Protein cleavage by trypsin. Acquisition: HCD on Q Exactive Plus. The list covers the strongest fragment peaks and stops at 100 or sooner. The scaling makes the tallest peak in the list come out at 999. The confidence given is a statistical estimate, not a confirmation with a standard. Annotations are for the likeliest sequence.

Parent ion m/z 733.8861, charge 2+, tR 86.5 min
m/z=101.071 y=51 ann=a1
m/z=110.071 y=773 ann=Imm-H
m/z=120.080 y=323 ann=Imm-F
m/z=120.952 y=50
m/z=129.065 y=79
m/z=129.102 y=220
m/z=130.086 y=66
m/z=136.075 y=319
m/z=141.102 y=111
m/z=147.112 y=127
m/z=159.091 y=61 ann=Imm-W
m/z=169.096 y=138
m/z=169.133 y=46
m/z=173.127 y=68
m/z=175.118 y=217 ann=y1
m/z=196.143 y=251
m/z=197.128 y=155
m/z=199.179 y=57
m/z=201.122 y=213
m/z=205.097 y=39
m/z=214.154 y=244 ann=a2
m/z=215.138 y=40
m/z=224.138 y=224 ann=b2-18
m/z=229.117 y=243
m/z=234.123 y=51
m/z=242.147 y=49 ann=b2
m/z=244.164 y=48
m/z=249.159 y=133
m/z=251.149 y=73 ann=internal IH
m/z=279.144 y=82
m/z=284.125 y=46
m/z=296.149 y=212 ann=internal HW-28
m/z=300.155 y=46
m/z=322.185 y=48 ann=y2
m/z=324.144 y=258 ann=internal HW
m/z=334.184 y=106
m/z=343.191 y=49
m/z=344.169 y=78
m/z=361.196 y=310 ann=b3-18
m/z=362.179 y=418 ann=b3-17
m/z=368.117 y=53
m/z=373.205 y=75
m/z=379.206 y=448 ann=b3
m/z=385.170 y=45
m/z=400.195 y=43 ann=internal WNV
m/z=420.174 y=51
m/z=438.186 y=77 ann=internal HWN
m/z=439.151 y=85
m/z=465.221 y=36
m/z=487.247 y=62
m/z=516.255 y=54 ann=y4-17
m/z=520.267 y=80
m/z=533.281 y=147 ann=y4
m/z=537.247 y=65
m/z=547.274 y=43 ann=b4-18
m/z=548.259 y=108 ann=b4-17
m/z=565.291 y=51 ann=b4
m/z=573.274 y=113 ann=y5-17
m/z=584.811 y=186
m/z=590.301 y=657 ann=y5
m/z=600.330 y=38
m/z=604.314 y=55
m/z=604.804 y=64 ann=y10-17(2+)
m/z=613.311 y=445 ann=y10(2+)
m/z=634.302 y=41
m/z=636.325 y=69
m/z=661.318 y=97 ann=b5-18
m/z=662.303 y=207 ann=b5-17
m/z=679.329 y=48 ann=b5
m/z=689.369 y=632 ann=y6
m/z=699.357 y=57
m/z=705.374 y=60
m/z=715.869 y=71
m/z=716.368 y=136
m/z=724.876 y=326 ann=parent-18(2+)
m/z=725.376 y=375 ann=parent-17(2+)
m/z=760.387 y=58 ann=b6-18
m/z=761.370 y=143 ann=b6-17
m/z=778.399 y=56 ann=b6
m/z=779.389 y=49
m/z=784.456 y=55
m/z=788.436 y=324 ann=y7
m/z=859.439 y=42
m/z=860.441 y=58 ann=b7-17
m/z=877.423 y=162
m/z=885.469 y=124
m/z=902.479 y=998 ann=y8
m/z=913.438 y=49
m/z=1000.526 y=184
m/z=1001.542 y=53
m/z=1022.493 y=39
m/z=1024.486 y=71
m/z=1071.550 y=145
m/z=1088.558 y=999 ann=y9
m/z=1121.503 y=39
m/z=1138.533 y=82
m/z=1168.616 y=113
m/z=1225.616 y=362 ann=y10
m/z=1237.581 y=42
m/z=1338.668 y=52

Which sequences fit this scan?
{"QIHWNVVGPNFR": "99%"}

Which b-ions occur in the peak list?
b2, b3, b4, b5 and b6.